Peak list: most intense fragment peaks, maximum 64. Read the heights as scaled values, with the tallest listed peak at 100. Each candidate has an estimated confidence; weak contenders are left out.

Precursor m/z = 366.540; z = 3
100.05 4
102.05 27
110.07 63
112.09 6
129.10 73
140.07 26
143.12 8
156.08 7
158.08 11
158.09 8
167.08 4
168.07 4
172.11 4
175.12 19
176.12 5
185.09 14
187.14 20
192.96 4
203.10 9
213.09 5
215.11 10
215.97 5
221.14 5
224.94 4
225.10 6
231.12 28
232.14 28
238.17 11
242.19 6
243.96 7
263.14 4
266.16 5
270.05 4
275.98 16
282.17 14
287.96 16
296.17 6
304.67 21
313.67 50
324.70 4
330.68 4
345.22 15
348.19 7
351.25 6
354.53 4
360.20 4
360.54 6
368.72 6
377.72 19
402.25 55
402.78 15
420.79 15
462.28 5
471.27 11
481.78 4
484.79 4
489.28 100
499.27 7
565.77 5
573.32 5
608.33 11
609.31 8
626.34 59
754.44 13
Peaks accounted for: y1 +R at 175.12, y2 +G at 232.14, y3 +I at 345.22, y4 +G at 402.25, y5 +S at 489.28, y6 +H at 626.34, y6++ at 313.67, y7 +K at 754.44, y7++ at 377.72, y9++ +TL at 484.79, y1-NH3 at 158.09, y2-NH3 at 215.11, y5-H2O at 471.27, y6-H2O at 608.33, y6-NH3 at 609.31, y6-H2O++ at 304.67, y7-H2O++ at 368.72, b2-H2O at 213.09, b5-H2O++ at 296.17, a1 at 102.05, a2 at 203.10, parent-H2O+++ at 360.54, int. HS at 225.10, int. KH-CO at 238.17, int. LK at 242.19, int. KH at 266.16, immonium H at 110.07, immonium R-NH3 at 112.09
Proposed peptide: ETLKHSGIGR
Confidence: 0.99
Modifications: none | Elemental formula: C46H80N16O15 | Monoisotopic mass: 1096.5989 Da | Bond coverage: 8 of 9 | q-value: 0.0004 | From protein: Protein IWS1 homolog (IWS1, Q96ST2)

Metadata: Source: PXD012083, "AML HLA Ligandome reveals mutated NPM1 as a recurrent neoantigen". The sample comes from Homo sapiens. The sample: material: peripheral blood mononuclear cells; clinical group: acute myeloid leukemia; extract: HLA-bound peptides (immunoprecipitation). These are peptides measured without any protease digest. The method of fragmentation was HCD.